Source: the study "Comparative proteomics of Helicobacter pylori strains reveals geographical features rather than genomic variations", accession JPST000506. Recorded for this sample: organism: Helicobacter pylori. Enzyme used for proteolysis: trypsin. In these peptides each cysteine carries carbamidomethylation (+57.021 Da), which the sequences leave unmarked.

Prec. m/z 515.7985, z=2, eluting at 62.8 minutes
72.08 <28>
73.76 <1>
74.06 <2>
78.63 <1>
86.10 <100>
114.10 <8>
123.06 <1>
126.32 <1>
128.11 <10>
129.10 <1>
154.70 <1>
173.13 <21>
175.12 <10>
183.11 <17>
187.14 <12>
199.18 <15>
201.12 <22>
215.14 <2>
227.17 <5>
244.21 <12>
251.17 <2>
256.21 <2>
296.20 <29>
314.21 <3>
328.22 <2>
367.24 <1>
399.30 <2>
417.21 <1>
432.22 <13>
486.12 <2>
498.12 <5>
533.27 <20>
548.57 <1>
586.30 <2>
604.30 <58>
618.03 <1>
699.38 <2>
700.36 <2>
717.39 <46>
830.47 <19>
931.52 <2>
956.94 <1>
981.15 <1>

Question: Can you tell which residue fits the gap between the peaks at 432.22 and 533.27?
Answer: The separation is 101.05, consistent with threonine (T) at residue mass 101.05.

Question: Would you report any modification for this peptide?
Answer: No, there is none to report.

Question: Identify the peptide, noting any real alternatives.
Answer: VTIIATGAER [99%]

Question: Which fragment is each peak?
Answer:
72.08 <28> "imm. V"
73.76 <1> "n/a"
74.06 <2> "imm. T"
78.63 <1> "n/a"
86.10 <100> "imm. L/I"
114.10 <8> "n/a"
123.06 <1> "n/a"
126.32 <1> "n/a"
128.11 <10> "n/a"
129.10 <1> "n/a"
154.70 <1> "n/a"
173.13 <21> "a2"
175.12 <10> "y1"
183.11 <17> "b2-H2O"
187.14 <12> "internal-TI-CO"
199.18 <15> "internal-II-CO"
201.12 <22> "b2"
215.14 <2> "internal-TI"
227.17 <5> "internal-II"
244.21 <12> "n/a"
251.17 <2> "n/a"
256.21 <2> "n/a"
296.20 <29> "b3-H2O"
314.21 <3> "b3"
328.22 <2> "internal-TII"
367.24 <1> "n/a"
399.30 <2> "n/a"
417.21 <1> "n/a"
432.22 <13> "y4"
486.12 <2> "n/a"
498.12 <5> "n/a"
533.27 <20> "y5"
548.57 <1> "n/a"
586.30 <2> "y6-H2O"
604.30 <58> "y6"
618.03 <1> "n/a"
699.38 <2> "y7-H2O"
700.36 <2> "y7-NH3"
717.39 <46> "y7"
830.47 <19> "y8"
931.52 <2> "y9"
956.94 <1> "n/a"
981.15 <1> "n/a"

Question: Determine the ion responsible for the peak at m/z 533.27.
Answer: The signal at m/z 533.27 is annotated y5: the last 5 residues (TGAER), charge 1+.

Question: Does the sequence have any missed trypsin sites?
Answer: None were missed.

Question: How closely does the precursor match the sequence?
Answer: Theoretical m/z = 515.7982, thus error = +0.6 ppm.